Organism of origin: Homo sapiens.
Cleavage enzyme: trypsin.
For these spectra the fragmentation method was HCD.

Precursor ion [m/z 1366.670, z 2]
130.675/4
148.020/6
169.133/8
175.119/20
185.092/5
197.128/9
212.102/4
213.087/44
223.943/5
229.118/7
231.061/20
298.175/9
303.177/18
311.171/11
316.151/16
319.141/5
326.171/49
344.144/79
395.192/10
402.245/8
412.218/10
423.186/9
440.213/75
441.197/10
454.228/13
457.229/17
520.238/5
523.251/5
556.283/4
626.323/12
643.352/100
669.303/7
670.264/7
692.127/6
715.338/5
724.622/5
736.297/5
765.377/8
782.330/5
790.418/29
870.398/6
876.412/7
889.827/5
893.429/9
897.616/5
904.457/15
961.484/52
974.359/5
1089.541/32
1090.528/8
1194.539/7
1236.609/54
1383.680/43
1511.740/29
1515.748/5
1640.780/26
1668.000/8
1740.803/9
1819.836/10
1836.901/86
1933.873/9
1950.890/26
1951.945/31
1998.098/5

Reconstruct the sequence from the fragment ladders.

The precursor at m/z 1366.670 with charge 2+ has a neutral mass of 2731.325 Da.

y series, C-terminal end first, starting from the mass of water plus a proton (19.018):
y1 175.119: +156.101 = R
y2 303.177: +128.058 = Q
y3 402.245: +99.068 = V
y 643.352: +241.107 = an open gap
y 790.418: +147.066 = F
y 904.457: +114.039 = N
y 961.484: +57.027 = G
y 1089.541: +128.057 = Q
y 1236.609: +147.068 = F
y 1383.680: +147.071 = F
y 1511.740: +128.060 = Q
y 1640.780: +129.040 = E
y 1836.901: +196.121 = a gap that fits P + V (order open)
Between the last y ion and the whole peptide (MH+): 895.43 = an open gap

b ions: N-terminus first, starting mass one proton (1.007):
b2 231.061: +230.054 = tentatively D + D
b3 344.144: +113.083 = L/I
b4 457.229: +113.085 = L/I
b6 669.303: +212.074 = a gap that fits D + P (order open)

Across the two ladders, b 669.303 to the complement of y 1836.901: 227.14 = a gap that fits A + R, or L/I + N, or Q + V (order open)

Result: [230.054 Da]LL[212.074 Da][227.14 Da][196.121 Da]EQFFQGNF[241.107 Da]VQR, incomplete where a mass is shown. L stands for leucine or isoleucine, which have the same mass.

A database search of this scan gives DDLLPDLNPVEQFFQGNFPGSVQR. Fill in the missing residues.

230.054 Da is DD, whose residues add up to 230.054.
212.074 Da is PD, whose residues add up to 212.080.
227.14 Da is LN, whose residues add up to 227.127.
196.121 Da is PV, whose residues add up to 196.121.
241.107 Da is PGS, whose residues add up to 241.106.
The peptide's calculated mass is 2731.324 Da.

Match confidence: high
What each peak is:
mz,ion
175.119,y1
303.177,y2
402.245,y3
643.352,y6
790.418,y7
904.457,y8
961.484,y9
1089.541,y10
1236.609,y11
1383.680,y12
1511.740,y13
1640.780,y14
1836.901,y16
231.061,b2
344.144,b3
457.229,b4
669.303,b6
626.323,y6-17
316.151,a3
169.133,PV-28 internal
185.092,PD-28 internal
197.128,PV internal
212.102,NP internal
213.087,PD internal
229.118,DL internal
311.171,NPV internal
319.141,GNF internal
326.171,LPD internal
440.213,PDLN internal
454.228,PVEQ internal